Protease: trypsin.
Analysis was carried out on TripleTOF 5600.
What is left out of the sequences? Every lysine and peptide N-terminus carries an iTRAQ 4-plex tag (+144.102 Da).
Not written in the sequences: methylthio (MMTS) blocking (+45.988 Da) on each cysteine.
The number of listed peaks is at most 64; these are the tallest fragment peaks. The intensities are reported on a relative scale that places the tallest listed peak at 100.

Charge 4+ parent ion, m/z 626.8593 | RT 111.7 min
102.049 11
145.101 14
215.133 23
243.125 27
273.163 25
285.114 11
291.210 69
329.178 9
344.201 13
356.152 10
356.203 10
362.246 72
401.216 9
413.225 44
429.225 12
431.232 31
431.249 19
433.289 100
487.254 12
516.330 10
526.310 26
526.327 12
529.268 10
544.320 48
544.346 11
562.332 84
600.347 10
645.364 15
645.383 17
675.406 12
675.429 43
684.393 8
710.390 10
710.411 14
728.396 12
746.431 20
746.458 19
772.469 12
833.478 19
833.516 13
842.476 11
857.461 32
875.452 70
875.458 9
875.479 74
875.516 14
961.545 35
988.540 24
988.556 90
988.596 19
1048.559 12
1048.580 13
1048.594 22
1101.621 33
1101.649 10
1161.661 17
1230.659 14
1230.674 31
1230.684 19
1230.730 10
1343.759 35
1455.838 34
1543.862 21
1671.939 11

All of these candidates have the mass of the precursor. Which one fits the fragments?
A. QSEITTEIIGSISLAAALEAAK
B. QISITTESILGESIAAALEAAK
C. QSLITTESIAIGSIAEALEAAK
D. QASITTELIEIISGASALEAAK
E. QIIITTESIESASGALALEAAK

D
Looking at matched b and y ions, we get 7 for A, 8 for B, 8 for C, 23 for D and 7 for E.

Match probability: 0.99
Annotation: b1 = 273.163, y1 = 291.210, internal-ISGA = 329.178, b2 = 344.201, y2 = 362.246, b3-H2O = 413.225, b3 = 431.232, y3 = 433.289, b4-H2O = 526.310, b4 = 544.320, y4 = 562.332, b5 = 645.364, y5 = 675.406, b6-H2O = 728.396, b6 = 746.431, y6 = 746.458, y7 = 833.478, b7-H2O = 857.461, b7 = 875.458, y9 = 961.545, b8 = 988.540, y10 = 1048.580, b9 = 1101.621, y11 = 1161.661, b10 = 1230.674, b11 = 1343.759, b13 = 1543.862, b15 = 1671.939